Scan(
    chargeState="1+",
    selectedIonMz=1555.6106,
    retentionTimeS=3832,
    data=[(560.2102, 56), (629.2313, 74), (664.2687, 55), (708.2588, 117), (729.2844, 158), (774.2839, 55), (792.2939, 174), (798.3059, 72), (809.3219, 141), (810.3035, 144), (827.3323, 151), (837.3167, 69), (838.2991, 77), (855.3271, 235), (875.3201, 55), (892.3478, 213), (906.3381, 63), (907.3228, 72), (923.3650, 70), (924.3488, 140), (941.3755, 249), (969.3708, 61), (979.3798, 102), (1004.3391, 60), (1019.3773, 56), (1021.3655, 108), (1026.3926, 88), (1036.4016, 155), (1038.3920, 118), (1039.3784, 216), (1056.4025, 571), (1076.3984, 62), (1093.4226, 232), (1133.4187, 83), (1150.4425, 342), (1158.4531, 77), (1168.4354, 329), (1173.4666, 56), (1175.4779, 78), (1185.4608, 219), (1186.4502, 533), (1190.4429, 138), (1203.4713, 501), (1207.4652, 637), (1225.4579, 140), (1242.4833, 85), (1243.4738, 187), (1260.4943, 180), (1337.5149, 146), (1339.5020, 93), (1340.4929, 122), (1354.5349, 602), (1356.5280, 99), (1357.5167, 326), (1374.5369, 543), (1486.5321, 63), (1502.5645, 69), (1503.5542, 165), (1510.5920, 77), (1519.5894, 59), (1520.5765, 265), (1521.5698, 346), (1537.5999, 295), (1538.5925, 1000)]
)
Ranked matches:
#1 SNFGGGGSYNDFGNY (confident, 99%)
Formula: C68H86N18O25
Calculated monoisotopic mass: 1554.6012 Da
Precursor error: +1.4 ppm
Share of listed intensity explained: 74%
Cleavages seen: 13 of 14
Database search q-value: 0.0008
Neutral mass: 1554.603 Da
Stretches of unproven order: S1-N2
Annotation: 729.2844 = y6+ | 892.3478 = y7+ | 979.3798 = y8+ | 1036.4016 = y9+ | 1093.4226 = y10+ | 1150.4425 = y11+ | 1207.4652 = y12+ | 1354.5349 = y13+ | 664.2687 = b8+ | 827.3323 = b9+ | 941.3755 = b10+ | 1056.4025 = b11+ | 1203.4713 = b12+ | 1260.4943 = b13+ | 1374.5369 = b14+ | 875.3201 = y7-NH3+ | 1019.3773 = y9-NH3+ | 1076.3984 = y10-NH3+ | 1133.4187 = y11-NH3+ | 1190.4429 = y12-NH3+ | 1337.5149 = y13-NH3+ | 560.2102 = b7-NH3+ | 809.3219 = b9-H2O+ | 810.3035 = b9-NH3+ | 923.3650 = b10-H2O+ | 924.3488 = b10-NH3+ | 1038.3920 = b11-H2O+ | 1039.3784 = b11-NH3+ | 1185.4608 = b12-H2O+ | 1186.4502 = b12-NH3+ | 1242.4833 = b13-H2O+ | 1243.4738 = b13-NH3+ | 1356.5280 = b14-H2O+ | 1357.5167 = b14-NH3+ | 1175.4779 = a12+ | 1537.5999 = parent-H2O+ | 1538.5925 = parent-NH3+

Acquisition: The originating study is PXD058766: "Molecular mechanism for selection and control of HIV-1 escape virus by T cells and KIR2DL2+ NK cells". Organisms in this study: Homo sapiens and Human immunodeficiency virus 1. Recorded for this sample: strain: CD4.221-C*12:02; material: B lymphoblastoid cells; treatment: HIV-1 NL4-3 PolV472A infection; genotype: virus Pol V472A mutant; time: 3 days post infection; extract: HLA class I peptides (W6/32 immunoprecipitation); fraction: odd fraction pool. No protease digestion was performed before the peptides were measured. Measurements were performed with Q Exactive HF as the instrument.